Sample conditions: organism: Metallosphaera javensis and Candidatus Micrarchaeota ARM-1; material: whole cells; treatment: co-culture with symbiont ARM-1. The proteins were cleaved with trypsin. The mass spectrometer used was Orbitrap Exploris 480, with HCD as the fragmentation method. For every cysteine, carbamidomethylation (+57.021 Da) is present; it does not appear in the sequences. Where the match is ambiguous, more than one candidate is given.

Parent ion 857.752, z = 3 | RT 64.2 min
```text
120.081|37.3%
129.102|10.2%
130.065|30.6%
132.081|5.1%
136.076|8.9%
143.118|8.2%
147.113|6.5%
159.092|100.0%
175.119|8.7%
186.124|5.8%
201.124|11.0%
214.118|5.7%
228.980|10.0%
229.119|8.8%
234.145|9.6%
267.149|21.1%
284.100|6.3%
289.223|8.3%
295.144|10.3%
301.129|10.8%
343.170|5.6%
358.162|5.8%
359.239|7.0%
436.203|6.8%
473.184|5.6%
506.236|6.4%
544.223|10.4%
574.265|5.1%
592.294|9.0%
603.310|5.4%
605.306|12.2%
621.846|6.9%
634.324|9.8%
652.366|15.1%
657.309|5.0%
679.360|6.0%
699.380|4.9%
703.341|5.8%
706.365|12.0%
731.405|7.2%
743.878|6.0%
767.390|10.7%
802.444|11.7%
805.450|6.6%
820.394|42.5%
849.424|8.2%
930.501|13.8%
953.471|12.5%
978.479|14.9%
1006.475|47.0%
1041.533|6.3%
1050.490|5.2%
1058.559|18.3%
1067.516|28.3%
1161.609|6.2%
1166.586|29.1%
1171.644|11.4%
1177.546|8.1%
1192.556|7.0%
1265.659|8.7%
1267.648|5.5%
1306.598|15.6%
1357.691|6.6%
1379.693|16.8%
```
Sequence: RADYVTNWWNVVNWDYAEK[+14.0157]K
Chance of being right: 85%
Other contenders: other [15%]
PTMs: methylation on K19 | Molecular formula: C120H167N31O33 | Theoretical neutral mass: 2570.2343 Da | Matched intensity: 55% | Cleavages seen: 14 of 19 | Observed mass: 2570.234 Da | Residues the ladder does not order: R1-D3, T6-N7, Y16-E18
Fragment ions: W immonium (159.092), b8 (1006.475), b7 (820.394), y9 (1166.586), y8 (1067.516), y11 (1379.693), b10 (1306.598), y5 (652.366), a8 (978.479), y7 (953.471), b5 (605.306), y3-NH3++ (201.124), int. NW (301.129), y6 (767.390), y1-H2O (129.102), Y immonium (136.076), y10 (1265.659), y2 (289.223), b9 (1192.556), y1 (147.113), b4 (506.236), b11++ (703.341), int. NV-CO (186.124), int. NV (214.118), b3 (343.170), y8-NH3 (1050.490)